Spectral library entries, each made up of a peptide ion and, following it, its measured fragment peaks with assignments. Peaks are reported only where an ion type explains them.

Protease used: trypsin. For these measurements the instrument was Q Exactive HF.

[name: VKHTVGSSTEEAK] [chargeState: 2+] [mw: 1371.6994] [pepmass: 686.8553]
#MZ|int|assignment
129.102|100|y1-H2O+
130.086|17|y1-NH3+
147.113|25|y1+
200.140|7|y2-H2O+
201.123|5|y2-NH3+
210.160|5|b2-H2O+
211.119|7|HT-CO internal
211.143|4|b2-NH3+
218.150|32|y2+
221.104|7|HT-H2O internal
228.170|13|b2+
231.099|4|TE internal
239.113|32|HT internal
241.082|2|EE-H2O internal
244.130|2|VGS internal
259.091|4|EE internal
266.161|6|KH internal
312.120|2|EEA-H2O internal
320.173|2|HTV-H2O internal
329.181|14|y3-H2O+
330.130|3|EEA internal
338.181|3|HTV internal
345.177|3|TVGS internal
347.220|11|b3-H2O+
365.229|6|b3+
367.207|4|KHT internal
395.202|10|HTVG internal
448.266|5|b4-H2O+
466.277|8|b4+
547.330|3|b5-H2O+
564.271|20|y11-H2O++
573.275|7|y11++
577.285|3|y5+
578.284|4|b11++
664.321|5|y6+
677.851|4|p-H2O++
751.348|6|y7+
790.357|4|y8-H2O+
808.365|33|y8+
907.435|27|y9+
990.477|4|y10-H2O+
1008.481|33|y10+
1127.530|6|y11-H2O+
1145.535|9|y11+
//
ID confidence: firm

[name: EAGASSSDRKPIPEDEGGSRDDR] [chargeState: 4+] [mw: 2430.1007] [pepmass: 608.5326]
#MZ|int|assignment
173.092|39|a2+
175.119|71|y1+
183.076|38|b2-H2O+
201.087|8|b2+
216.098|6|GAS internal
240.098|7|b3-H2O+
258.108|7|b3+
290.145|100|y2+
311.134|15|b4-H2O+
342.132|9|PED internal
381.677|19|y7++
398.168|9|b5-H2O+
411.510|7|y11+++
446.198|42|y8++
487.263|8|SDRK internal
503.716|17|y9++
544.257|5|y20++++
576.287|9|y15+++
616.760|54|y11++
643.643|5|y17+++
672.650|9|y18+++
701.659|12|y19+++
721.829|11|y13++
744.347|21|y21+++
971.451|16|b10-H2O+
//
ID confidence: firm